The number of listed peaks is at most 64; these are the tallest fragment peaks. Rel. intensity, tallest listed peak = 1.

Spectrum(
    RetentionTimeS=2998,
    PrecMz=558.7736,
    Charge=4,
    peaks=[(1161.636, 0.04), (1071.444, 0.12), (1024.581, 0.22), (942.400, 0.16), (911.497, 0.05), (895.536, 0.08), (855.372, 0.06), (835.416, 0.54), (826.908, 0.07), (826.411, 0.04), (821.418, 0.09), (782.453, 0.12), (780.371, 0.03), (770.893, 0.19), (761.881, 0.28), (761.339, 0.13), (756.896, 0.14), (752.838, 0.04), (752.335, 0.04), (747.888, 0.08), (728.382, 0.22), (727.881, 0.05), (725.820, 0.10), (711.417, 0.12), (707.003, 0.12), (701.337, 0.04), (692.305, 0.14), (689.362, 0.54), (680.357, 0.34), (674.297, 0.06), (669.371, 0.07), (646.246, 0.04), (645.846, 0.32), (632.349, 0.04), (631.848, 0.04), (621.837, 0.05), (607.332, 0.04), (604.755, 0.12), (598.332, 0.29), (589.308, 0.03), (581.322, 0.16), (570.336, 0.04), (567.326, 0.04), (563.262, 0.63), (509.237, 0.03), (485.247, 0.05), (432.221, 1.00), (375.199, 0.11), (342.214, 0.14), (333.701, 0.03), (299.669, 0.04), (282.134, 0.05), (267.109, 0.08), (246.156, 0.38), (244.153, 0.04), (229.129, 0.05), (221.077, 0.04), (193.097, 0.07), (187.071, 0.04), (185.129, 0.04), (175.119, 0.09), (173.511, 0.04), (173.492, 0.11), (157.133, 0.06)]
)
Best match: LAREQLALEHESYEMGEAR (confident)
Elemental formula: C94H150N28O33S
Theoretical neutral mass: 2231.0641 Da
Mass error: +0.5 ppm
Matched intensity: 82%
Cleavages seen: 16 of 18
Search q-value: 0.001
Observed mass: 2231.065 Da
Fragment ions: [(175.12, "y1"), (246.16, "y2"), (375.20, "y3"), (432.22, "y4"), (563.26, "y5"), (282.13, "y5^2+"), (692.31, "y6"), (855.37, "y7"), (942.40, "y8"), (1071.44, "y9"), (604.76, "y10^2+"), (725.82, "y12^2+"), (761.34, "y13^2+"), (707.00, "y18^3+"), (185.13, "b2"), (598.33, "b5"), (299.67, "b5^2+"), (711.42, "b6"), (782.45, "b7"), (895.54, "b8"), (1024.58, "b9"), (1161.64, "b10"), (581.32, "b10^2+"), (645.85, "b11^2+"), (689.36, "b12^2+"), (770.89, "b13^2+"), (835.42, "b14^2+"), (229.13, "y2-17"), (674.30, "y6-18"), (752.34, "y13-18^2+"), (680.36, "b12-18^2+"), (761.88, "b13-18^2+"), (826.41, "b14-18^2+"), (826.91, "b14-17^2+"), (157.13, "a2"), (570.34, "a5"), (187.07, "GE internal"), (267.11, "EH internal"), (485.25, "AREQ internal"), (509.24, "LEHE internal"), (752.84, "y13-18^2+ iso1")]

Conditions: Proteolysis was carried out with trypsin. Frag. method: HCD.